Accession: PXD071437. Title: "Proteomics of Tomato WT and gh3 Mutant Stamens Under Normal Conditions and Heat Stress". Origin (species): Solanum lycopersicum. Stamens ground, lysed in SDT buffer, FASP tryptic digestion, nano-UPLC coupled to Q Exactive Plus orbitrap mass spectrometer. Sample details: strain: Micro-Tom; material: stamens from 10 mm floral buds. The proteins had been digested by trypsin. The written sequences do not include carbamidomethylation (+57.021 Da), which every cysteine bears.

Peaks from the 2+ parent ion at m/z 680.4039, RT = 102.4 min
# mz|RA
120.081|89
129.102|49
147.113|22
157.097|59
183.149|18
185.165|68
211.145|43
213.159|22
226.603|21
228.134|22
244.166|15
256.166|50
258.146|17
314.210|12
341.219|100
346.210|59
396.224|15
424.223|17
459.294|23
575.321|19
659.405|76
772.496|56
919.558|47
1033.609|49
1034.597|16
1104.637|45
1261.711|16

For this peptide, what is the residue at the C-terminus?
Lysine, written K.

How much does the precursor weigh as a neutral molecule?
Taking the proton mass 1.00728 off the m/z and then multiplying by 2 gives 1358.793 Da.

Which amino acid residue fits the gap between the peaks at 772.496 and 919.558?
Gap: 147.062 | Match: phenylalanine (F) | Residue mass: 147.068

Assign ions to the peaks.
| m/z | ion |
|---|---|
| 147.113 | y1 +K |
| 346.210 | y3 +AQ |
| 459.294 | y4 +L |
| 659.405 | y6 +SL |
| 772.496 | y7 +I |
| 919.558 | y8 +F |
| 1033.609 | y9 +N |
| 1104.637 | y10 +A |
| 157.097 | b2 +VG |
| 256.166 | b3 +V |
| 258.146 | y2-NH3 |
| 424.223 | b5-NH3 |
| 129.102 | a2 |
| 228.134 | int GVA |
| 314.210 | int ISL |
| 120.081 | imm. F |

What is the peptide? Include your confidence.
1. VGVANFISLLAQK | 99%

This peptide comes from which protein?
Proteasome adapter and scaffold protein ECM29 HEAT-repeat domain-containing protein (A0A3Q7IY09), residues 76 to 88.

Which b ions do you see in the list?
b2 and b3.

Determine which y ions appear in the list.
y1, y3, y4, y6, y7, y8, y9 and y10.

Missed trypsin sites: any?
None.